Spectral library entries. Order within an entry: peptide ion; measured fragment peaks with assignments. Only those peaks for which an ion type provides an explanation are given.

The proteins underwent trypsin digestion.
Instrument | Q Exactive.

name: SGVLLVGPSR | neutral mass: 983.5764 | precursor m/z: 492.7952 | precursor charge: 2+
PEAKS
moz 175.119 | rel 58 | ann y1
moz 244.129 | rel 62 | ann b3
moz 357.212 | rel 23 | ann b4
moz 359.204 | rel 7 | ann y3
moz 416.224 | rel 84 | ann y4
moz 515.293 | rel 100 | ann y5
moz 628.376 | rel 82 | ann y6
moz 741.461 | rel 59 | ann y7
Match confidence: firm

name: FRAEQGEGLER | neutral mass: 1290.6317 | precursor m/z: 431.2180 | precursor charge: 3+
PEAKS
moz 158.092 | rel 3 | ann y1-NH3
moz 175.119 | rel 59 | ann y1
moz 187.071 | rel 5 | ann int GE
moz 287.150 | rel 12 | ann b2-NH3
moz 304.161 | rel 27 | ann y2
moz 417.245 | rel 3 | ann y3
moz 474.266 | rel 100 | ann y4
moz 476.262 | rel 9 | ann a4
moz 504.255 | rel 27 | ann b4
moz 585.301 | rel 9 | ann y5-H2O
moz 603.310 | rel 14 | ann y5
moz 632.317 | rel 5 | ann b5
moz 660.329 | rel 26 | ann y6
moz 689.333 | rel 18 | ann b6
Match confidence: firm

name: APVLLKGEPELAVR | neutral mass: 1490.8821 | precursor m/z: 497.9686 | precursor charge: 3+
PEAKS
moz 141.102 | rel 42 | ann a2
moz 158.092 | rel 5 | ann y1-NH3
moz 169.097 | rel 31 | ann b2
moz 169.133 | rel 73 | ann int PV-CO
moz 175.119 | rel 72 | ann y1
moz 185.165 | rel 21 | ann int VL-CO
moz 197.129 | rel 39 | ann int PV
moz 213.160 | rel 18 | ann int VL
moz 342.704 | rel 13 | ann y6++
moz 345.223 | rel 19 | ann y3
moz 458.309 | rel 35 | ann y4
moz 499.783 | rel 36 | ann y9++
moz 587.348 | rel 6 | ann y5
moz 612.868 | rel 11 | ann y11++
moz 662.403 | rel 12 | ann y12++
moz 684.404 | rel 78 | ann y6
moz 870.468 | rel 100 | ann y8
moz 998.564 | rel 31 | ann y9
Match confidence: firm

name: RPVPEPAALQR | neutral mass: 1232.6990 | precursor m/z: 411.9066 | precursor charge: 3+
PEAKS
moz 175.119 | rel 73 | ann y1
moz 197.128 | rel 3 | ann int PV
moz 227.102 | rel 10 | ann int PE
moz 254.161 | rel 21 | ann b2
moz 303.177 | rel 8 | ann y2
moz 328.198 | rel 13 | ann y6++
moz 353.229 | rel 89 | ann b3
moz 416.261 | rel 17 | ann y3
moz 487.298 | rel 70 | ann y4
moz 551.330 | rel 33 | ann a5
moz 558.337 | rel 55 | ann y5
moz 579.324 | rel 100 | ann b5
moz 655.388 | rel 63 | ann y6
Match confidence: firm